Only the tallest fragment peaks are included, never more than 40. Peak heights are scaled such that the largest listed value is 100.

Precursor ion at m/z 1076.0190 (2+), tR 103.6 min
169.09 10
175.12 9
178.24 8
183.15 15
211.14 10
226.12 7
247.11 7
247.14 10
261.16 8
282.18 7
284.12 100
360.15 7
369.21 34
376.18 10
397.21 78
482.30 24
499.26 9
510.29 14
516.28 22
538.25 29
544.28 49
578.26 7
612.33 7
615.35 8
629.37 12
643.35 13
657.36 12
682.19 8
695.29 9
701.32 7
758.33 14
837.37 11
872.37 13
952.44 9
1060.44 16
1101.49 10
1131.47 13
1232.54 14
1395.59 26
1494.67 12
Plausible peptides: {"LPADLFVYTASTNGYKDEF": "very strong"}
PTMs: none; Calculated monoisotopic mass: 2150.0208 Da; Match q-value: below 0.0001; Precursor neutral mass: 2150.023 Da
Fragment matches:
183.15  a2
211.14  b2
282.18  b3
284.12  internal PAD
360.15  internal STNG
369.21  a4
376.18  internal DLF
397.21  b4
482.30  a5
510.29  b5
538.25  y4
544.28  internal PADLF
629.37  a6
643.35  internal PADLFV
657.36  b6
758.33  y6
872.37  y7
1232.54  y11
1395.59  y12
1494.67  y13

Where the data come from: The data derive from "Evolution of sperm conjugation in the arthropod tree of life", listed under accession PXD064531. Sample details: organism: Cuerna striata; material: spermatostyles (pooled from several males); extract: SDS-PAGE gel slice, in-gel tryptic digest; fraction: gel slice 2. Enzyme: trypsin. Recorded on Orbitrap Fusion Lumos.